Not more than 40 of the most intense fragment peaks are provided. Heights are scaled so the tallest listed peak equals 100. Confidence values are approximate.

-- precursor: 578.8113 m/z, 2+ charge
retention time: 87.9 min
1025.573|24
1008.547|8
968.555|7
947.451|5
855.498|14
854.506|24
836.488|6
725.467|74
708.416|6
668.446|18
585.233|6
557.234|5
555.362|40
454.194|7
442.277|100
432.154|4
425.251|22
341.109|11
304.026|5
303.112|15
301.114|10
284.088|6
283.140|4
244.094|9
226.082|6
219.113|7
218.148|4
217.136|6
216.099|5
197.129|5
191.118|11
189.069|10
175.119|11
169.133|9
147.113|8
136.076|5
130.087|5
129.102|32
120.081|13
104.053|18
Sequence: MGNEGLIPGLR, confident, 99%
Modified residues: none | Precursor mass error: +0.9 ppm | Intensity explained: 70% | Cleavages seen: 8 of 10 | Taxon: Helicobacter cinaedi | Order not shown by the fragments: P8-L10
Peak assignments: 175.12 y1; 442.28 y4; 555.36 y5; 668.45 y6; 725.47 y7; 854.51 y8; 968.56 y9; 1025.57 y10; 189.07 b2; 303.11 b3; 432.15 b4; 425.25 y4-NH3; 1008.55 y10-NH3; 585.23 b6-NH3; 216.10 int NE-CO; 226.08 int NE-H2O; 244.09 int NE; 301.11 int GNE; 104.05 imm M

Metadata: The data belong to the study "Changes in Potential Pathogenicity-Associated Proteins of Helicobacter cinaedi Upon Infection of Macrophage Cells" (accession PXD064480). Material from Helicobacter cinaedi CCUG 18818 = ATCC BAA-847 was analysed. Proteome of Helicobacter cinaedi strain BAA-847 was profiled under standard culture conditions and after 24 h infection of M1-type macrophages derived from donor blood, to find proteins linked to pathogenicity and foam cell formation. Proteins were subjected to digestion with trypsin. MS used: Q Exactive HF.